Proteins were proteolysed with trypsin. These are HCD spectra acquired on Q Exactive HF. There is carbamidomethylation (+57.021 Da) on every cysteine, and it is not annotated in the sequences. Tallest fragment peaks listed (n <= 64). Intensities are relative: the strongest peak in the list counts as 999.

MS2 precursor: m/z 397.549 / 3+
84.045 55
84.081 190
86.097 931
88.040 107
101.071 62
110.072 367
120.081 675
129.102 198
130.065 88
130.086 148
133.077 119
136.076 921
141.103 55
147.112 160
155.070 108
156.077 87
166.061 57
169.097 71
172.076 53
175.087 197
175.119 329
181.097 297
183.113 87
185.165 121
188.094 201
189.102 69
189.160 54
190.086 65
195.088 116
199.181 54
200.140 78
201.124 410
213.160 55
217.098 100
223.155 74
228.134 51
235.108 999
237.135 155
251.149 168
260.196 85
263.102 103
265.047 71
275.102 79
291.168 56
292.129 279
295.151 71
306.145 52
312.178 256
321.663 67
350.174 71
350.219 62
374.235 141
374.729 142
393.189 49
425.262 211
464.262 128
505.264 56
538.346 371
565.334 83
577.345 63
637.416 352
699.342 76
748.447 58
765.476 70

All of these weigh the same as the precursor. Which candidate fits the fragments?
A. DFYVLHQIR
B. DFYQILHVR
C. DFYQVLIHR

Candidate C.

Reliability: 0.99
Fragment matches: 84.045 (imm. Q-NH3) | 86.097 (imm. L/I) | 88.040 (a1) | 101.071 (imm. Q) | 110.072 (imm. H) | 120.081 (imm. F) | 136.076 (imm. Y) | 175.119 (y1) | 185.165 (int. VL-CO) | 200.140 (int. QV-CO) | 213.160 (int. VL) | 223.155 (int. IH-CO) | 228.134 (int. QV) | 235.108 (a2) | 251.149 (int. IH) | 263.102 (b2) | 292.129 (int. YQ) | 295.151 (y2-NH3) | 312.178 (y2) | 374.729 (y6-NH3²⁺) | 425.262 (y3) | 538.346 (y4) | 637.416 (y5) | 748.447 (y6-NH3) | 765.476 (y6)